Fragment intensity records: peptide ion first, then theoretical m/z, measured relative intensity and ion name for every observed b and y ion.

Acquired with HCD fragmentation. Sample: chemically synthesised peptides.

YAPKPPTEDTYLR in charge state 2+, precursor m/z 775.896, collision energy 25
175.119 2 y1
235.108 4 b2
332.160 2 b3
460.255 4 b4
546.272 62 y9++
552.314 7 y4
557.308 2 b5
610.320 2 y10++
658.846 72 y11++
667.341 2 y5
694.364 10 y12++
994.484 8 y8
999.478 4 b9
1091.537 100 y9
1219.632 3 y10
1316.684 5 y11

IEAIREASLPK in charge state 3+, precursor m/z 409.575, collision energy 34
147.113 23 y1
243.134 12 b2
244.166 100 y2
357.250 2 y3
400.735 2 y7++
457.277 3 y8++
492.280 2 b9++
492.795 33 y9++
557.317 48 y10++
644.361 2 y6
783.436 3 b7
870.468 46 b8

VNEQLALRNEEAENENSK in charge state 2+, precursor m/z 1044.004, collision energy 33
147.113 25 y1
214.119 43 b2
234.145 80 y2
343.161 28 b3
348.188 100 y3
471.220 24 b4
477.230 39 y4
584.304 24 b5
584.309 24 b10++
591.273 69 y5
655.341 9 b6
720.316 30 y6
752.355 9 y13++
791.353 50 y7
870.413 29 b15++
872.927 12 y15++
920.396 24 y8
924.526 35 b8
937.448 13 y16++
970.951 8 b17++
994.469 33 y17++
1038.569 11 b9
1163.481 9 y10
1167.612 41 b10
1296.654 67 b11
1319.582 10 y11
1367.691 37 b12
1496.734 58 b13
1503.703 30 y13
1610.777 12 b14
1739.819 11 b15